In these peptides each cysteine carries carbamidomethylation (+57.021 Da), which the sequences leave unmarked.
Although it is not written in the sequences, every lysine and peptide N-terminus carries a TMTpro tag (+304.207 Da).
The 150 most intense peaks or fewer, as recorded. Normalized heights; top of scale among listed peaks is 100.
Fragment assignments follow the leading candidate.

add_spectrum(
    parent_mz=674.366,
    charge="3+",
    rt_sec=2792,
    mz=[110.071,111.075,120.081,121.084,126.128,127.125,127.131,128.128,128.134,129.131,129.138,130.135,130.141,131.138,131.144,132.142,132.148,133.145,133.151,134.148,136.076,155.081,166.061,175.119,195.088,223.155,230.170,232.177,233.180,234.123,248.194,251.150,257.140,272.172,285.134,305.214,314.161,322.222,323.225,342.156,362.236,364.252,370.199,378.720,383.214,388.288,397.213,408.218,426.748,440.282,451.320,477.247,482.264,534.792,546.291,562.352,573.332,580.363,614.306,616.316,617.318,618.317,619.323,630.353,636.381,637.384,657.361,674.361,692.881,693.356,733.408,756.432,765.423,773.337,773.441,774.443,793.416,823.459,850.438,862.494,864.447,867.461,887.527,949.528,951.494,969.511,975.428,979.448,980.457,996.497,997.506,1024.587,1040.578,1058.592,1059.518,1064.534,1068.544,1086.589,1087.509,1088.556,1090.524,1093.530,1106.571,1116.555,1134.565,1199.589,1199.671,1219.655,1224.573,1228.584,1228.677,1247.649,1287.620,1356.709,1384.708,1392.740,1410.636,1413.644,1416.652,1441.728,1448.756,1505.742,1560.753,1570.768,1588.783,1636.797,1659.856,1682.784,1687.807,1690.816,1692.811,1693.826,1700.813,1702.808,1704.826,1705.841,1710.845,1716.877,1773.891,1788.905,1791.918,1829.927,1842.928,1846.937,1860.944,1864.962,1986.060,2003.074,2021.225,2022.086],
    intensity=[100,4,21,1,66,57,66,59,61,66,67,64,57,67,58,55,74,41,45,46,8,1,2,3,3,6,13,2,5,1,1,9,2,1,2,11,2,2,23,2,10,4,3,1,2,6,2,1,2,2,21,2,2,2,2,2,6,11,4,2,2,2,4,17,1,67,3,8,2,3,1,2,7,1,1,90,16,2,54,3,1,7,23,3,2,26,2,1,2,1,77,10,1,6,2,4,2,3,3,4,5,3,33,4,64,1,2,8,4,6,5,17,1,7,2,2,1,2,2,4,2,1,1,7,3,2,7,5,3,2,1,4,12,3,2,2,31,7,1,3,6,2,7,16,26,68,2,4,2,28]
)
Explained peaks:
| m/z | ion |
|---|---|
| 110.071 | imm(H) |
| 111.075 | imm(H) M+1 |
| 120.081 | imm(F) |
| 121.084 | imm(F) M+1 |
| 126.128 | reporter ion |
| 127.125 | reporter ion |
| 127.131 | reporter ion |
| 128.128 | reporter ion |
| 128.134 | reporter ion |
| 129.131 | reporter ion |
| 129.138 | reporter ion |
| 130.135 | reporter ion |
| 130.141 | reporter ion |
| 131.138 | reporter ion |
| 131.144 | reporter ion |
| 132.142 | reporter ion |
| 132.148 | reporter ion |
| 133.145 | reporter ion |
| 133.151 | reporter ion |
| 134.148 | reporter ion |
| 136.076 | imm(Y) |
| 195.088 | int. HG |
| 223.155 | int. HL-CO |
| 251.150 | int. HL |
| 257.140 | int. FH-CO |
| 285.134 | int. FH |
| 305.214 | whole tag |
| 342.156 | int. GFH |
| 362.236 | b1 |
| 378.720 | y4-H2O^2 |
| 451.320 | y1 |
| 562.352 | y2-H2O |
| 573.332 | b3 |
| 580.363 | y2 |
| 630.353 | b4 |
| 637.384 | y3 |
| 756.432 | y4-H2O |
| 765.423 | a5 |
| 774.443 | y4 |
| 793.416 | b5 |
| 850.438 | b6 |
| 887.527 | y5 |
| 969.511 | a7 |
| 997.506 | b7 |
| 1024.587 | y6 |
| 1106.571 | a8 |
| 1116.555 | b8-H2O |
| 1134.565 | b8 |
| 1219.655 | a9 |
| 1228.677 | y8 |
| 1247.649 | b9 |
| 1356.709 | a10 |
| 1384.708 | b10 |
| 1441.728 | b11 |
| 1448.756 | y10 |
| 1570.768 | b12 |
| 1659.856 | y12 |
Interpretation: GPNGYGFHLHGEK 0.99
Theoretical neutral mass: 2020.0776 Da
Bonds covered: 11 of 12
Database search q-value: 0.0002
Source protein: Na(+)/H(+) exchange regulatory cofactor NHE-RF1 (Nherf1, Q9JJ19)
Protein positions: 20-32
Taxon: Rattus norvegicus
Measured neutral mass: 2020.076 Da
Order taken from the database: P2-N3

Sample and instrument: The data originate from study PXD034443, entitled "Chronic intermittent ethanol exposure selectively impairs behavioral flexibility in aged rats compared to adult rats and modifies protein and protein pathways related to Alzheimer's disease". The sample originates from Rattus norvegicus. Sample details: material: hippocampus; time: young adult (8 weeks old at start); tmt mix: ethanol gavage and water gavage rats; fraction: 7. The peptides result from digestion with trypsin. Note that the instrument was Q Exactive HF.